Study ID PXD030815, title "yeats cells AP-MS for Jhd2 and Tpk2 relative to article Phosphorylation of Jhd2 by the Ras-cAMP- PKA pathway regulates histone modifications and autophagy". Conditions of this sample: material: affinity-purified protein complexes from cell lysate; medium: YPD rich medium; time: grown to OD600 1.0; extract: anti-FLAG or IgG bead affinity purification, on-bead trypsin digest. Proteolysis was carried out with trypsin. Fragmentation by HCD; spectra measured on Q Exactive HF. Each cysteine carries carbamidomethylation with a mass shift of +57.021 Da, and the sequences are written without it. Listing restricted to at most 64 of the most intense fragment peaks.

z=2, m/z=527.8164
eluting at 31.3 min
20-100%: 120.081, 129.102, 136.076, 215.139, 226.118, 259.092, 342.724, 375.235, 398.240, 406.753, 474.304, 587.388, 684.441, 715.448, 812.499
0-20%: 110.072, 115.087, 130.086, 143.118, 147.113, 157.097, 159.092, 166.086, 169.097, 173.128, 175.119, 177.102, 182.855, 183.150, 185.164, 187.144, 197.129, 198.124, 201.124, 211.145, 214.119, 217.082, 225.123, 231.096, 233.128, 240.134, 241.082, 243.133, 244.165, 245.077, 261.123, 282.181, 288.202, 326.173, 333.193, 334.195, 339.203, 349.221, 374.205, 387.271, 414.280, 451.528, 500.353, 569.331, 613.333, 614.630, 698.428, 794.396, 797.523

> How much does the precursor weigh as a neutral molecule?
Computed: 1053.618 Da. Method: (m/z − 1.00728) × 2.

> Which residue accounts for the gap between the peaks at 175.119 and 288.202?
Difference 113.083, in line with leucine or isoleucine (L/I) (residue mass 113.084).

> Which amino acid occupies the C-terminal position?
Arginine [R].

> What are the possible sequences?
  ELPQLVSLR - 99%

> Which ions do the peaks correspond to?
internal SL-CO (173.128), y1 (175.119), internal LP-CO (183.150), internal PQ-CO (198.124), internal SL (201.124), internal LP (211.145), a2 (215.139), b2-H2O (225.123), internal PQ (226.118), b2 (243.133), y2 (288.202), internal LPQ (339.203), y6-H2O^2+ (349.221), y3 (375.235), y7-NH3^2+ (398.240), y7^2+ (406.753), y4 (474.304), y5 (587.388), y6 (715.448), y7 (812.499)

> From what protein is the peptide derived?
Reduced viability upon starvation protein 161 (RVS161, P25343), residues 189 to 197.

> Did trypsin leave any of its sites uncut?
The peptide contains none.